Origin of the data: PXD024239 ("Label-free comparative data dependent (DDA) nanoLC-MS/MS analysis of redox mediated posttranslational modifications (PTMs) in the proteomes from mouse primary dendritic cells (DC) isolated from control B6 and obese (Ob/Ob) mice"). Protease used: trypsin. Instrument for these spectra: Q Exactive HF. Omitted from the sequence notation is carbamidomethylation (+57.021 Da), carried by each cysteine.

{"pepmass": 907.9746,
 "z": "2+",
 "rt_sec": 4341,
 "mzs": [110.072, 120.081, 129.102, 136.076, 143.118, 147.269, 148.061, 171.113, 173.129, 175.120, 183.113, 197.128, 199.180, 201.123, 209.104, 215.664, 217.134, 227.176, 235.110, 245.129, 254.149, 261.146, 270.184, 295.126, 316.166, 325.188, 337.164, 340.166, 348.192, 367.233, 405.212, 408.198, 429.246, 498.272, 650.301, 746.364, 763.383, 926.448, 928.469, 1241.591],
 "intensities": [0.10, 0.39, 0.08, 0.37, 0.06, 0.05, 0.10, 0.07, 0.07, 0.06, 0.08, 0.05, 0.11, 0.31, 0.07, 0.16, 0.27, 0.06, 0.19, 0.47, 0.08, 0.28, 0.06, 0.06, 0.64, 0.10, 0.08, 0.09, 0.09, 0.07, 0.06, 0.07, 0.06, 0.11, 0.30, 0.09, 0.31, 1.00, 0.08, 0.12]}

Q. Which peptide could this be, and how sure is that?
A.
1) AHQANQLYPFAISLIE, 0.99

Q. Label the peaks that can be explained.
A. 110.072 is imm(H), 120.081 is imm(F), 136.076 is imm(Y), 148.061 is y_1, 173.129 is internal-IS-CO, 183.113 is internal-IS-H2O, 199.180 is internal-LI-CO, 201.123 is internal-IS, 209.104 is b_2, 217.134 is internal-PF-CO, 227.176 is internal-LI, 245.129 is internal-PF, 261.146 is y_2, 316.166 is internal-PFA, 337.164 is b_3, 405.212 is internal-QLY, 408.198 is b_4, 650.301 is b_6, 746.364 is b_7-NH3, 763.383 is b_7, 926.448 is b_8, 1241.591 is b_11

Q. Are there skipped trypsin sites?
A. Zero missed sites.